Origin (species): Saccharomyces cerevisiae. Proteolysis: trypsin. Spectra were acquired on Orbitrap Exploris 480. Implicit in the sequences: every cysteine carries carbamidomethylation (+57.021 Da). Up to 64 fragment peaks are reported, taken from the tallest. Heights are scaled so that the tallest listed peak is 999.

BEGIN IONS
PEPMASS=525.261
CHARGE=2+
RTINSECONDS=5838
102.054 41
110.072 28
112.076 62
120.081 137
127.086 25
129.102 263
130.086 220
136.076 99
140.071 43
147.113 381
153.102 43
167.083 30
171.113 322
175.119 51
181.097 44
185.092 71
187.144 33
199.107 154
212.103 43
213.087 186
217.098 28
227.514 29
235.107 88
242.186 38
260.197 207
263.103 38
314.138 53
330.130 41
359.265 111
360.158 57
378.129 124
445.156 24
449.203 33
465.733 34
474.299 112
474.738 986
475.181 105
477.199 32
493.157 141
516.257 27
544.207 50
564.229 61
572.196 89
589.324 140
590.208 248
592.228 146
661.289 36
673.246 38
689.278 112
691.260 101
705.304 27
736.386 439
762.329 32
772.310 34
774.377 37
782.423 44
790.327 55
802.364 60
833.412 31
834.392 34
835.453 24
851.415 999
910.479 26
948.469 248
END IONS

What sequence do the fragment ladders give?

For precursor m/z 525.261 and charge 2+: neutral mass 1048.507 Da.

y ions read from the C-terminal end; the starting point is water plus a proton (19.018):
y1 147.113: +128.095 = K
y2 260.197: +113.084 = L/I
y3 359.265: +99.068 = V
y4 474.299: +115.034 = D
y5 589.324: +115.025 = D
y6 736.386: +147.062 = F
y7 851.415: +115.029 = maybe D
y8 948.469: +97.054 = P
Final y -> MH+: 101.05 = T

The b ladder begins at 1.007 (a proton) and is read from the N-terminus:
b2 199.107: +198.100 = a gap (could be P + T, in either order)
b3 314.138: +115.031 = maybe D
b? 691.260: +377.122 = a gap that this step does not resolve
b? 790.327: +99.067 = V
MH+ minus water minus the last b ion: 241.18 = a gap (could be K + L/I, in either order)

Result: TP(115.031 Da)FDDVLK, incomplete where a mass is shown. I and L are not distinguished.

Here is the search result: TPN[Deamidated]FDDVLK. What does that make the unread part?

N[Deamidated] accounts for the 115.031 gap (calc. 115.027).
Calculated mass 1048.508 Da; observed 1048.507 Da.

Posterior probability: 0.99
Identified fragments: 120.081 = F immonium | 129.102 = y(1)-H2O | 130.086 = y(1)-NH3 | 147.113 = y(1) | 171.113 = a(2) | 181.097 = b(2)-H2O | 185.092 = internal PN[Deamidated]-CO | 199.107 = b(2) | 213.087 = internal PN[Deamidated] | 235.107 = internal N[Deamidated]F-CO | 242.186 = y(2)-H2O | 260.197 = y(2) | 263.103 = internal N[Deamidated]F | 314.138 = b(3) | 330.130 = internal DDV | 359.265 = y(3) | 360.158 = internal PN[Deamidated]F | 378.129 = internal N[Deamidated]FD | 465.733 = y(8)-H2O²⁺ | 474.299 = y(4) | 474.738 = y(8)²⁺ | 475.181 = internal PN[Deamidated]FD | 477.199 = internal FDDV | 493.157 = internal N[Deamidated]FDD | 516.257 = precursor-H2O²⁺ | 589.324 = y(5) | 590.208 = internal PN[Deamidated]FDD | 673.246 = b(6)-H2O | 689.278 = internal PN[Deamidated]FDDV | 691.260 = b(6) | 736.386 = y(6) | 762.329 = a(7) | 772.310 = b(7)-H2O | 790.327 = b(7) | 833.412 = y(7)-H2O | 834.392 = y(7)-NH3 | 851.415 = y(7) | 948.469 = y(8)